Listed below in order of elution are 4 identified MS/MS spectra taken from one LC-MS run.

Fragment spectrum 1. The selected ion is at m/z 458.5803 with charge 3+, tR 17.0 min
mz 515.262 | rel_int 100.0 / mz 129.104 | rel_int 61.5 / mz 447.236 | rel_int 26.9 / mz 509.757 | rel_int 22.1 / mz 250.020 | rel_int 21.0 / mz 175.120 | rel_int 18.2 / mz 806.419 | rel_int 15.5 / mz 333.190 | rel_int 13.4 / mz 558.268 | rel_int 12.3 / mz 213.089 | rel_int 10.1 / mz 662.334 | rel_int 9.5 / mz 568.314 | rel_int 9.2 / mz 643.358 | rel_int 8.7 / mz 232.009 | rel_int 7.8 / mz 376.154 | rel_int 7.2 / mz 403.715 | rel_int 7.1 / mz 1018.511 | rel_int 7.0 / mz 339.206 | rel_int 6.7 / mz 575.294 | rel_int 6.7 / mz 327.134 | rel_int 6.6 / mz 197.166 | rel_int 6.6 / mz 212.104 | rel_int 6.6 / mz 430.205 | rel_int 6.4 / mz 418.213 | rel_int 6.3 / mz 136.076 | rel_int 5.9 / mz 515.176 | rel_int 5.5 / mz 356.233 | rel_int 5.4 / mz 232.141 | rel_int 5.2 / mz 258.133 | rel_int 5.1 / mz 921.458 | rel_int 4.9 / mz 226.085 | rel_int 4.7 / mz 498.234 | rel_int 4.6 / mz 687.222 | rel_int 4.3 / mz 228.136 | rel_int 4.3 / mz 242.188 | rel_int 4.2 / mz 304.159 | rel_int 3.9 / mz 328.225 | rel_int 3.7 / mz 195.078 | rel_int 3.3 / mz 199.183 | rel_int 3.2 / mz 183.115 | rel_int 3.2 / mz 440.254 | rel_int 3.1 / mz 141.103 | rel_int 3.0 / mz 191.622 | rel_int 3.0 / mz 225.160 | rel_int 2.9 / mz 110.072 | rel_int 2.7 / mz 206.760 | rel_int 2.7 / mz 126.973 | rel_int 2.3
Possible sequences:
1. KINPDYKPNER (prob. 0.99)
Precursor error: +6.7 ppm
Explained intensity: 58%
Cleavages seen: 9 of 10
Precursor neutral mass: 1372.719 Da
Annotation:
mz 515.262 | rel_int 100.0 | ion y4 / mz 129.104 | rel_int 61.5 | ion unknown / mz 447.236 | rel_int 26.9 | ion unknown / mz 509.757 | rel_int 22.1 | ion y8^2 / mz 250.020 | rel_int 21.0 | ion unknown / mz 175.120 | rel_int 18.2 | ion y1 / mz 806.419 | rel_int 15.5 | ion y6 / mz 333.190 | rel_int 13.4 | ion unknown / mz 558.268 | rel_int 12.3 | ion y9-17^2 / mz 213.089 | rel_int 10.1 | ion int. PD / mz 662.334 | rel_int 9.5 | ion unknown / mz 568.314 | rel_int 9.2 | ion b5 / mz 643.358 | rel_int 8.7 | ion y5 / mz 232.009 | rel_int 7.8 | ion unknown / mz 376.154 | rel_int 7.2 | ion int. PDY / mz 403.715 | rel_int 7.1 | ion y6^2 / mz 1018.511 | rel_int 7.0 | ion y8 / mz 339.206 | rel_int 6.7 | ion b3-17 / mz 575.294 | rel_int 6.7 | ion unknown / mz 327.134 | rel_int 6.6 | ion int. NPD / mz 197.166 | rel_int 6.6 | ion unknown / mz 212.104 | rel_int 6.6 | ion int. NP / mz 430.205 | rel_int 6.4 | ion unknown / mz 418.213 | rel_int 6.3 | ion y3 / mz 136.076 | rel_int 5.9 | ion Imm-Y / mz 515.176 | rel_int 5.5 | ion unknown / mz 356.233 | rel_int 5.4 | ion b3 / mz 232.141 | rel_int 5.2 | ion unknown / mz 258.133 | rel_int 5.1 | ion y4^2 / mz 921.458 | rel_int 4.9 | ion y7 / mz 226.085 | rel_int 4.7 | ion unknown / mz 498.234 | rel_int 4.6 | ion y4-17 / mz 687.222 | rel_int 4.3 | ion unknown / mz 228.136 | rel_int 4.3 | ion int. IN / mz 242.188 | rel_int 4.2 | ion b2 / mz 304.159 | rel_int 3.9 | ion y2 / mz 328.225 | rel_int 3.7 | ion unknown / mz 195.078 | rel_int 3.3 | ion unknown / mz 199.183 | rel_int 3.2 | ion unknown / mz 183.115 | rel_int 3.2 | ion unknown / mz 440.254 | rel_int 3.1 | ion unknown / mz 141.103 | rel_int 3.0 | ion unknown / mz 191.622 | rel_int 3.0 | ion unknown / mz 225.160 | rel_int 2.9 | ion b2-17 / mz 110.072 | rel_int 2.7 | ion unknown / mz 206.760 | rel_int 2.7 | ion unknown / mz 126.973 | rel_int 2.3 | ion unknown

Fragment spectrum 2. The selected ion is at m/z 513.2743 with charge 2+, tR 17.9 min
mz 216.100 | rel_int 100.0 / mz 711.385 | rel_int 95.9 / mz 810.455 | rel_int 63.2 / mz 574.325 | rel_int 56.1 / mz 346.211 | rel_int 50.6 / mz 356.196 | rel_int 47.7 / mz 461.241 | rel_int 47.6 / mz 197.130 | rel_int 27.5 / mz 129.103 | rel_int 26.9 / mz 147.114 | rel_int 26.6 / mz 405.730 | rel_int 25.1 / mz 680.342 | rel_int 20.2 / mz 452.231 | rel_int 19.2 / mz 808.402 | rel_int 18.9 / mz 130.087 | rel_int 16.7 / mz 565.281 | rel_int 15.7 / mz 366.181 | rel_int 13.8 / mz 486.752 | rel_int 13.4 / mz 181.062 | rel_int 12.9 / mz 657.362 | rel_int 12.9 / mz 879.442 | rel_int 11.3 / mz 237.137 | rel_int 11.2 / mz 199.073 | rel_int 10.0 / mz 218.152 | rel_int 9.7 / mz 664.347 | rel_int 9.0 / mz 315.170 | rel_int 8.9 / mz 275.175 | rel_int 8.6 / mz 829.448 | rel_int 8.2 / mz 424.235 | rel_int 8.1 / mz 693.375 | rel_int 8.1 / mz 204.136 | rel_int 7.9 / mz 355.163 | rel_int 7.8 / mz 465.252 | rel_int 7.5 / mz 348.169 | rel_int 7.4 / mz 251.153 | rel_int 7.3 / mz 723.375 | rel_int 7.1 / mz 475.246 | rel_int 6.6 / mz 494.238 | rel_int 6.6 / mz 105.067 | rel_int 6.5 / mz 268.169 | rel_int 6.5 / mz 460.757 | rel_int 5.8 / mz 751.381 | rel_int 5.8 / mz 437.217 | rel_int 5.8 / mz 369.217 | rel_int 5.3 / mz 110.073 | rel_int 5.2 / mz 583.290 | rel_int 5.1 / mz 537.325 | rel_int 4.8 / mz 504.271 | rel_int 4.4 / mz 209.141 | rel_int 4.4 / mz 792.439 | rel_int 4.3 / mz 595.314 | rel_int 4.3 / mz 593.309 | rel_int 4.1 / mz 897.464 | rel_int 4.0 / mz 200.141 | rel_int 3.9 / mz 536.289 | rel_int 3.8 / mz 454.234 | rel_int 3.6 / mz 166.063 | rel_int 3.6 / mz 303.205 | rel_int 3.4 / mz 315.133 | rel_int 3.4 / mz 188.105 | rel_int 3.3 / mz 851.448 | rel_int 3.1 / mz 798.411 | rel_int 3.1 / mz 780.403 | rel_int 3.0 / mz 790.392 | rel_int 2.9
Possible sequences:
1. SQVHLDAGAK (prob. 0.90)
Precursor error: +3.8 ppm
Explained intensity: 79%
Cleavages seen: 8 of 9
Precursor neutral mass: 1024.534 Da
Annotation:
mz 216.100 | rel_int 100.0 | ion b2 / mz 711.385 | rel_int 95.9 | ion y7 / mz 810.455 | rel_int 63.2 | ion y8 / mz 574.325 | rel_int 56.1 | ion y6 / mz 346.211 | rel_int 50.6 | ion y4 / mz 356.196 | rel_int 47.7 | ion y7^2 / mz 461.241 | rel_int 47.6 | ion y5 / mz 197.130 | rel_int 27.5 | ion unknown / mz 129.103 | rel_int 26.9 | ion y1-18 / mz 147.114 | rel_int 26.6 | ion y1 / mz 405.730 | rel_int 25.1 | ion y8^2 / mz 680.342 | rel_int 20.2 | ion b6 / mz 452.231 | rel_int 19.2 | ion b4 / mz 808.402 | rel_int 18.9 | ion b8 / mz 130.087 | rel_int 16.7 | ion y1-17 / mz 565.281 | rel_int 15.7 | ion unknown / mz 366.181 | rel_int 13.8 | ion int. HLD / mz 486.752 | rel_int 13.4 | ion unknown / mz 181.062 | rel_int 12.9 | ion unknown / mz 657.362 | rel_int 12.9 | ion unknown / mz 879.442 | rel_int 11.3 | ion b9 / mz 237.137 | rel_int 11.2 | ion int. VH / mz 199.073 | rel_int 10.0 | ion b2-17 / mz 218.152 | rel_int 9.7 | ion y2 / mz 664.347 | rel_int 9.0 | ion unknown / mz 315.170 | rel_int 8.9 | ion b3 / mz 275.175 | rel_int 8.6 | ion y3 / mz 829.448 | rel_int 8.2 | ion unknown / mz 424.235 | rel_int 8.1 | ion a4 / mz 693.375 | rel_int 8.1 | ion y7-18 / mz 204.136 | rel_int 7.9 | ion unknown / mz 355.163 | rel_int 7.8 | ion unknown / mz 465.252 | rel_int 7.5 | ion int. VHLD / mz 348.169 | rel_int 7.4 | ion unknown / mz 251.153 | rel_int 7.3 | ion int. HL / mz 723.375 | rel_int 7.1 | ion unknown / mz 475.246 | rel_int 6.6 | ion unknown / mz 494.238 | rel_int 6.6 | ion unknown / mz 105.067 | rel_int 6.5 | ion unknown / mz 268.169 | rel_int 6.5 | ion unknown / mz 460.757 | rel_int 5.8 | ion y9-18^2 / mz 751.381 | rel_int 5.8 | ion b7 / mz 437.217 | rel_int 5.8 | ion int. HLDA / mz 369.217 | rel_int 5.3 | ion unknown / mz 110.073 | rel_int 5.2 | ion Imm-H / mz 583.290 | rel_int 5.1 | ion unknown / mz 537.325 | rel_int 4.8 | ion unknown / mz 504.271 | rel_int 4.4 | ion prec-18^2 / mz 209.141 | rel_int 4.4 | ion int. VH-28 / mz 792.439 | rel_int 4.3 | ion y8-18 / mz 595.314 | rel_int 4.3 | ion unknown / mz 593.309 | rel_int 4.1 | ion unknown / mz 897.464 | rel_int 4.0 | ion unknown / mz 200.141 | rel_int 3.9 | ion y2-18 / mz 536.289 | rel_int 3.8 | ion unknown / mz 454.234 | rel_int 3.6 | ion unknown / mz 166.063 | rel_int 3.6 | ion unknown / mz 303.205 | rel_int 3.4 | ion unknown / mz 315.133 | rel_int 3.4 | ion int. DAGA / mz 188.105 | rel_int 3.3 | ion a2 / mz 851.448 | rel_int 3.1 | ion a9 / mz 798.411 | rel_int 3.1 | ion unknown / mz 780.403 | rel_int 3.0 | ion a8 / mz 790.392 | rel_int 2.9 | ion b8-18

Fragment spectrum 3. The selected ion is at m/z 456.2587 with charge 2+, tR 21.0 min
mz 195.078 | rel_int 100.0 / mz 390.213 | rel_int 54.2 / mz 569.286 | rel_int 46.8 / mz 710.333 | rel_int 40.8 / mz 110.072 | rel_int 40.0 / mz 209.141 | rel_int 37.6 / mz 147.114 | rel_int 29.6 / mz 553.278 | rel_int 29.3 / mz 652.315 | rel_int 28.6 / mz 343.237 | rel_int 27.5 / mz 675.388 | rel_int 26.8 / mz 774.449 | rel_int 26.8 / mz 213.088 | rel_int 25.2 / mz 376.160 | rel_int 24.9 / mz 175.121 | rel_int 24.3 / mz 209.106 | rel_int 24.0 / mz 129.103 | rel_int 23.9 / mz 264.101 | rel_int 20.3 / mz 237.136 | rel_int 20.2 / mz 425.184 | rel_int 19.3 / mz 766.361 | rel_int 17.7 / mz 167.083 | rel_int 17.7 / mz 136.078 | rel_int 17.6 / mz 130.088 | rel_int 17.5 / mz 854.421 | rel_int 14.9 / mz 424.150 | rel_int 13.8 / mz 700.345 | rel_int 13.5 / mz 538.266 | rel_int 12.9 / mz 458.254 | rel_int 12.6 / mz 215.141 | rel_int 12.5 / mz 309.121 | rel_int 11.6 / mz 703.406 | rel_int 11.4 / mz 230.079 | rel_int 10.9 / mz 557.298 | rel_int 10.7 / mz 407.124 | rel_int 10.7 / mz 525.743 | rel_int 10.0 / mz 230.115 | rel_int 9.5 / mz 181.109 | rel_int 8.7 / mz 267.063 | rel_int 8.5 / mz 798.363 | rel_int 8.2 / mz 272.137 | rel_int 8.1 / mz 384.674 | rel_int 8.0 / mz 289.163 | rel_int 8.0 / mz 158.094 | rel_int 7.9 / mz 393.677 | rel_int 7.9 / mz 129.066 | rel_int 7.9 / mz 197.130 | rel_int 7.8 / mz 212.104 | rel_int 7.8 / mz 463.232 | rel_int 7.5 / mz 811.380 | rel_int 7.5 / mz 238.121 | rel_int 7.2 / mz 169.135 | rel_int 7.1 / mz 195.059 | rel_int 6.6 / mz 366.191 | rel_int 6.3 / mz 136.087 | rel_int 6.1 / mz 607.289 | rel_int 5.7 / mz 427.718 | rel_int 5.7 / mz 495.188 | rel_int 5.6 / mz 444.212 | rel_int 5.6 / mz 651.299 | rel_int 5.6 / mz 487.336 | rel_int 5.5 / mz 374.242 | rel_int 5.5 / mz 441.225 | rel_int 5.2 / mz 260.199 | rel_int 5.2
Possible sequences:
1. HATDLNIK (prob. 0.90)
Precursor error: +17.1 ppm
Explained intensity: 24%
Cleavages seen: 6 of 7
Precursor neutral mass: 910.503 Da
Annotation:
mz 195.078 | rel_int 100.0 | ion unknown / mz 390.213 | rel_int 54.2 | ion unknown / mz 569.286 | rel_int 46.8 | ion unknown / mz 710.333 | rel_int 40.8 | ion unknown / mz 110.072 | rel_int 40.0 | ion Imm-H / mz 209.141 | rel_int 37.6 | ion unknown / mz 147.114 | rel_int 29.6 | ion y1 / mz 553.278 | rel_int 29.3 | ion unknown / mz 652.315 | rel_int 28.6 | ion b6 / mz 343.237 | rel_int 27.5 | ion unknown / mz 675.388 | rel_int 26.8 | ion unknown / mz 774.449 | rel_int 26.8 | ion y7 / mz 213.088 | rel_int 25.2 | ion unknown / mz 376.160 | rel_int 24.9 | ion unknown / mz 175.121 | rel_int 24.3 | ion unknown / mz 209.106 | rel_int 24.0 | ion b2 / mz 129.103 | rel_int 23.9 | ion y1-18 / mz 264.101 | rel_int 20.3 | ion unknown / mz 237.136 | rel_int 20.2 | ion unknown / mz 425.184 | rel_int 19.3 | ion b4 / mz 766.361 | rel_int 17.7 | ion unknown / mz 167.083 | rel_int 17.7 | ion unknown / mz 136.078 | rel_int 17.6 | ion unknown / mz 130.088 | rel_int 17.5 | ion y1-17 / mz 854.421 | rel_int 14.9 | ion unknown / mz 424.150 | rel_int 13.8 | ion unknown / mz 700.345 | rel_int 13.5 | ion unknown / mz 538.266 | rel_int 12.9 | ion b5 / mz 458.254 | rel_int 12.6 | ion unknown / mz 215.141 | rel_int 12.5 | ion unknown / mz 309.121 | rel_int 11.6 | ion unknown / mz 703.406 | rel_int 11.4 | ion y6 / mz 230.079 | rel_int 10.9 | ion unknown / mz 557.298 | rel_int 10.7 | ion unknown / mz 407.124 | rel_int 10.7 | ion unknown / mz 525.743 | rel_int 10.0 | ion unknown / mz 230.115 | rel_int 9.5 | ion unknown / mz 181.109 | rel_int 8.7 | ion a2 / mz 267.063 | rel_int 8.5 | ion unknown / mz 798.363 | rel_int 8.2 | ion unknown / mz 272.137 | rel_int 8.1 | ion unknown / mz 384.674 | rel_int 8.0 | ion unknown / mz 289.163 | rel_int 8.0 | ion unknown / mz 158.094 | rel_int 7.9 | ion unknown / mz 393.677 | rel_int 7.9 | ion unknown / mz 129.066 | rel_int 7.9 | ion unknown / mz 197.130 | rel_int 7.8 | ion unknown / mz 212.104 | rel_int 7.8 | ion unknown / mz 463.232 | rel_int 7.5 | ion unknown / mz 811.380 | rel_int 7.5 | ion unknown / mz 238.121 | rel_int 7.2 | ion unknown / mz 169.135 | rel_int 7.1 | ion unknown / mz 195.059 | rel_int 6.6 | ion unknown / mz 366.191 | rel_int 6.3 | ion unknown / mz 136.087 | rel_int 6.1 | ion unknown / mz 607.289 | rel_int 5.7 | ion unknown / mz 427.718 | rel_int 5.7 | ion unknown / mz 495.188 | rel_int 5.6 | ion unknown / mz 444.212 | rel_int 5.6 | ion int. TDLN / mz 651.299 | rel_int 5.6 | ion unknown / mz 487.336 | rel_int 5.5 | ion y4 / mz 374.242 | rel_int 5.5 | ion y3 / mz 441.225 | rel_int 5.2 | ion unknown / mz 260.199 | rel_int 5.2 | ion y2

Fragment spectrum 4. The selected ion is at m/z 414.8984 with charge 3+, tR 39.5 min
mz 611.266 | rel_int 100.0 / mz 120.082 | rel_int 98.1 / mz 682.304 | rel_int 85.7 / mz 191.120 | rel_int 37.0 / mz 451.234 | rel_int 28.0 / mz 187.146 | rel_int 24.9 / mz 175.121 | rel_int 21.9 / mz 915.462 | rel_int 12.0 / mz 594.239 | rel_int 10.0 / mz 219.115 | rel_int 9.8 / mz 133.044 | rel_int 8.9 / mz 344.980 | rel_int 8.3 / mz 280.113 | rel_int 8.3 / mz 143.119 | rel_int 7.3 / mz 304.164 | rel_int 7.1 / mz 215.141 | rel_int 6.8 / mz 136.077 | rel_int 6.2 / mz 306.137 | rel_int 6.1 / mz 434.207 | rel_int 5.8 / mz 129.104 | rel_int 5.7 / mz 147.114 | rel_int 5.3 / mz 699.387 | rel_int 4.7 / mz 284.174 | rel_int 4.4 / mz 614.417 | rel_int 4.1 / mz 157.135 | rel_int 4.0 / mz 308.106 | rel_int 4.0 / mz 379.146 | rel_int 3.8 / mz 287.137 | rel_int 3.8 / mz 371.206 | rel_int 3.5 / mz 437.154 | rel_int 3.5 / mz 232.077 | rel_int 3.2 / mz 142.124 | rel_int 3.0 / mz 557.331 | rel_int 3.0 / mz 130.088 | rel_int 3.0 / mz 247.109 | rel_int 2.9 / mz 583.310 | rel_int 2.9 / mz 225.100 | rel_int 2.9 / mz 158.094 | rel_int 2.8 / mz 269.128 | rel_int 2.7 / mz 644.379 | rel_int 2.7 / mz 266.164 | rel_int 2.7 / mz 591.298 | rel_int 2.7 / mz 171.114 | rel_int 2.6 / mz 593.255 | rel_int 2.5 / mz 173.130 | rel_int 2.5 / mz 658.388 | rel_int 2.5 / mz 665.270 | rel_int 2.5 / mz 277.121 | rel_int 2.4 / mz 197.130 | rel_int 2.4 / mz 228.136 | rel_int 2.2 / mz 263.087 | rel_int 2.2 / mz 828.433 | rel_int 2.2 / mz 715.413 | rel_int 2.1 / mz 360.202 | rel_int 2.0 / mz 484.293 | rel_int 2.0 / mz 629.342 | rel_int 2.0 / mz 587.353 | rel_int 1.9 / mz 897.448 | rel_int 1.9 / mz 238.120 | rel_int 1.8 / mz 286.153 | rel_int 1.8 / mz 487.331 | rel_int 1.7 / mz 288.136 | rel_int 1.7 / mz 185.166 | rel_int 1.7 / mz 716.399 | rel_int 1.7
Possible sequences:
1. ITISETNLSHK (prob. 0.90)
Precursor error: +9.5 ppm
Explained intensity: 13%
Cleavages seen: 8 of 10
Precursor neutral mass: 1241.673 Da
Annotation:
mz 611.266 | rel_int 100.0 | ion unknown / mz 120.082 | rel_int 98.1 | ion unknown / mz 682.304 | rel_int 85.7 | ion unknown / mz 191.120 | rel_int 37.0 | ion unknown / mz 451.234 | rel_int 28.0 | ion unknown / mz 187.146 | rel_int 24.9 | ion a2 / mz 175.121 | rel_int 21.9 | ion unknown / mz 915.462 | rel_int 12.0 | ion y8 / mz 594.239 | rel_int 10.0 | ion unknown / mz 219.115 | rel_int 9.8 | ion unknown / mz 133.044 | rel_int 8.9 | ion unknown / mz 344.980 | rel_int 8.3 | ion unknown / mz 280.113 | rel_int 8.3 | ion unknown / mz 143.119 | rel_int 7.3 | ion unknown / mz 304.164 | rel_int 7.1 | ion unknown / mz 215.141 | rel_int 6.8 | ion b2 / mz 136.077 | rel_int 6.2 | ion unknown / mz 306.137 | rel_int 6.1 | ion unknown / mz 434.207 | rel_int 5.8 | ion unknown / mz 129.104 | rel_int 5.7 | ion y1-18 / mz 147.114 | rel_int 5.3 | ion y1 / mz 699.387 | rel_int 4.7 | ion y6 / mz 284.174 | rel_int 4.4 | ion y2 / mz 614.417 | rel_int 4.1 | ion unknown / mz 157.135 | rel_int 4.0 | ion unknown / mz 308.106 | rel_int 4.0 | ion unknown / mz 379.146 | rel_int 3.8 | ion unknown / mz 287.137 | rel_int 3.8 | ion unknown / mz 371.206 | rel_int 3.5 | ion y3 / mz 437.154 | rel_int 3.5 | ion unknown / mz 232.077 | rel_int 3.2 | ion unknown / mz 142.124 | rel_int 3.0 | ion unknown / mz 557.331 | rel_int 3.0 | ion unknown / mz 130.088 | rel_int 3.0 | ion y1-17 / mz 247.109 | rel_int 2.9 | ion unknown / mz 583.310 | rel_int 2.9 | ion unknown / mz 225.100 | rel_int 2.9 | ion unknown / mz 158.094 | rel_int 2.8 | ion unknown / mz 269.128 | rel_int 2.7 | ion unknown / mz 644.379 | rel_int 2.7 | ion unknown / mz 266.164 | rel_int 2.7 | ion y2-18 / mz 591.298 | rel_int 2.7 | ion unknown / mz 171.114 | rel_int 2.6 | ion unknown / mz 593.255 | rel_int 2.5 | ion unknown / mz 173.130 | rel_int 2.5 | ion unknown / mz 658.388 | rel_int 2.5 | ion unknown / mz 665.270 | rel_int 2.5 | ion unknown / mz 277.121 | rel_int 2.4 | ion unknown / mz 197.130 | rel_int 2.4 | ion b2-18 / mz 228.136 | rel_int 2.2 | ion unknown / mz 263.087 | rel_int 2.2 | ion unknown / mz 828.433 | rel_int 2.2 | ion y7 / mz 715.413 | rel_int 2.1 | ion unknown / mz 360.202 | rel_int 2.0 | ion unknown / mz 484.293 | rel_int 2.0 | ion y4 / mz 629.342 | rel_int 2.0 | ion unknown / mz 587.353 | rel_int 1.9 | ion unknown / mz 897.448 | rel_int 1.9 | ion y8-18 / mz 238.120 | rel_int 1.8 | ion unknown / mz 286.153 | rel_int 1.8 | ion unknown / mz 487.331 | rel_int 1.7 | ion unknown / mz 288.136 | rel_int 1.7 | ion unknown / mz 185.166 | rel_int 1.7 | ion unknown / mz 716.399 | rel_int 1.7 | ion unknown

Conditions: Peptides were produced with trypsin as the protease. The fragmentation method was HCD, and the measurements were made on Orbitrap Fusion Lumos.